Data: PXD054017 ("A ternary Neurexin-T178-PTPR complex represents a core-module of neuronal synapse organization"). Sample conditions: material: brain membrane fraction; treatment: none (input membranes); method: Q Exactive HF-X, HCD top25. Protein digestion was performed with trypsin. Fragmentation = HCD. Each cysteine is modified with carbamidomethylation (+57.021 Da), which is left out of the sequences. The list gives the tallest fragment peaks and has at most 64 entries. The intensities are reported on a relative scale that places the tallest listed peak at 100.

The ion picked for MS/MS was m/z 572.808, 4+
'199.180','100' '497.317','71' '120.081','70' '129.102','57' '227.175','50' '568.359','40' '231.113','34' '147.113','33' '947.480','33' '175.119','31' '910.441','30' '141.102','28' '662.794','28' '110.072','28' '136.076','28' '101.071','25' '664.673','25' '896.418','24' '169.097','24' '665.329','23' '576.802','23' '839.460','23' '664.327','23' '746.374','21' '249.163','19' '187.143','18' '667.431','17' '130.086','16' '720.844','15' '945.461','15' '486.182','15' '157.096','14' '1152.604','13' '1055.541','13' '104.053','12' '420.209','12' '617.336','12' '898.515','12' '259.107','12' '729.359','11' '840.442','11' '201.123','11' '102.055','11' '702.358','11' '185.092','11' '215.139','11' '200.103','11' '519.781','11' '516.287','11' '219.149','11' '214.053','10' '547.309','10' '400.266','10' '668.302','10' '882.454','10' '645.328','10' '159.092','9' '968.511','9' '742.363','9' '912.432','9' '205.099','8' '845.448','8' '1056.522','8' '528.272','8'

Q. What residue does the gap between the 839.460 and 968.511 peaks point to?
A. The interval measures 129.051 and matches glutamate (E), residue mass 129.043.

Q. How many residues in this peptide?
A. Length: 21 residues.

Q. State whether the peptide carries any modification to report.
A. No reportable modification.

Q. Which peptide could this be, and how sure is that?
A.
1. IIAPPERDMLPSEGDVAPPKR	99%

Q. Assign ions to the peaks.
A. y1 (175.119) | y3 (400.266) | y4 (497.317) | y4^2 (249.163) | y5 (568.359) | y6 (667.431) | y8 (839.460) | y9 (968.511) | y10 (1055.541) | y10^2 (528.272) | y11 (1152.604) | y11^2 (576.802) | y17^2 (947.480) | y18^3 (664.327) | b2 (227.175) | b11^2 (617.336) | a2 (199.180) | int AP-28 (141.102) | int PS-28 (157.096) | int AP (169.097) | int PS (185.092) | int PSEGD (486.182) | int PERDML (742.363) | immonium E (102.055) | immonium M (104.053) | y18^3 iso1 (664.673)